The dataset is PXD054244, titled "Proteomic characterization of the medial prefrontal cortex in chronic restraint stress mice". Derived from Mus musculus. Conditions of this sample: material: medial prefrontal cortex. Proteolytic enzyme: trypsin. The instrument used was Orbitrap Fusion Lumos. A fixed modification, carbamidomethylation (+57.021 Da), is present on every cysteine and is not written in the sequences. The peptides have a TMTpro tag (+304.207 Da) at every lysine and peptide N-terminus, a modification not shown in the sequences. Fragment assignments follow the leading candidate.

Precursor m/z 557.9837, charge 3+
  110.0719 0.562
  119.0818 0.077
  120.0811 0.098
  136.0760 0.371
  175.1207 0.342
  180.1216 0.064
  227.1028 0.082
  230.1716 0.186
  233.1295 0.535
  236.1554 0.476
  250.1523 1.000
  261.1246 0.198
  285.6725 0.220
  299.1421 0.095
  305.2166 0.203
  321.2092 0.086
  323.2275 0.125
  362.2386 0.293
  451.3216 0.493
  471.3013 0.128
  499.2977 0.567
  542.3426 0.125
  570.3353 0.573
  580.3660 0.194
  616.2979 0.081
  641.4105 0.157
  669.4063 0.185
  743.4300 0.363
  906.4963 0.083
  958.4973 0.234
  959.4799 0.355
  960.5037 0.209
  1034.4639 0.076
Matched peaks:
451.3216,y1
580.3660,y2
743.4300,y3
906.4963,y4
362.2386,b1
499.2977,b2
250.1523,b2++
570.3353,b3
285.6725,b3++
669.4063,b4
471.3013,a2
542.3426,a3
641.4105,a4
233.1295,int PY-CO
261.1246,int PY
110.0719,imm H
136.0760,imm Y
305.2166,tag ion
Best match: GHAVPYYEK
Match probability: 0.99
Modified residues: only the fixed ones
Formula: C66[13C]14H120N14[15N]4O20
Theoretical neutral mass: 1670.9277 Da
Precursor error: +0.9 ppm
Intensity explained: 71%
Source protein: Mastermind-like domain-containing protein 1 (Mamld1, P0C6A2)
Protein positions: 137-145
Protein's organism: Mus musculus
Order taken from the database: none